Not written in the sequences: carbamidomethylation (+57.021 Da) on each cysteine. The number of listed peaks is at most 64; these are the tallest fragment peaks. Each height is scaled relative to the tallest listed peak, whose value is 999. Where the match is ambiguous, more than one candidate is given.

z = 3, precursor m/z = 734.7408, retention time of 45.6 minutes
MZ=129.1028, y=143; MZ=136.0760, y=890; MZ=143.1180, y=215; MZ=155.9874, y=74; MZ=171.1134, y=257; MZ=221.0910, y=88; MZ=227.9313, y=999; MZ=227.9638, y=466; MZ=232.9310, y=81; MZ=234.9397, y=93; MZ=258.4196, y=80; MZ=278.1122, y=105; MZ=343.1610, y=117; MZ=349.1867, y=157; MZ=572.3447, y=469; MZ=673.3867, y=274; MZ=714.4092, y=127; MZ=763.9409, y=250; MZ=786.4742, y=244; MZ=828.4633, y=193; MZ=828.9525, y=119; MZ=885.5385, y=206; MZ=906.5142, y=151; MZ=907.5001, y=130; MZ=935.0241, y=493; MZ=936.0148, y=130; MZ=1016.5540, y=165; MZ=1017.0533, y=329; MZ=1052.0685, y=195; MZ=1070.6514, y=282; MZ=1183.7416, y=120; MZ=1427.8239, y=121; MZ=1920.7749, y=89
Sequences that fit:
#1 VAYGGVEVDELGKVLTPTQVK (firm, 99%)
PTMs: none
Chemical formula: C99H164N24O32
Intensity explained: 69%
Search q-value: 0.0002
Protein match: Phosphatidylethanolamine-binding protein 1 (PEBP1, A0A0P6IWS9)
Location: 27-47
Organism: Heterocephalus glaber
Neutral mass: 2201.201 Da
Order not shown by the fragments: G5-V6, D9-E10, G12-K13, P17-K21
Interpreted peaks: 572.3447 [y5+], 673.3867 [y6+], 786.4742 [y7+], 885.5385 [y8+], 1070.6514 [y10+], 1183.7416 [y11+], 1427.8239 [y13+], 714.4092 [y13++], 763.9409 [y14++], 828.4633 [y15++], 906.5142 [y17++], 935.0241 [y18++], 1016.5540 [y19++], 1052.0685 [y20++], 171.1134 [b2+], 129.1028 [y1-H2O+], 143.1180 [a2+], 221.0910 [internal YG], 278.1122 [internal YGG], 343.1610 [internal GGVE], 136.0760 [imm Y], 1017.0533 [y19++ M+1]

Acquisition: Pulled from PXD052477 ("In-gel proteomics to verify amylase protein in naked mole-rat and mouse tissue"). The study covers Mus musculus and Heterocephalus glaber. Experimental condition: extract: in-gel tryptic digest. The protease here was trypsin. MS instrument: Orbitrap Exploris 480 | fragmentation: HCD.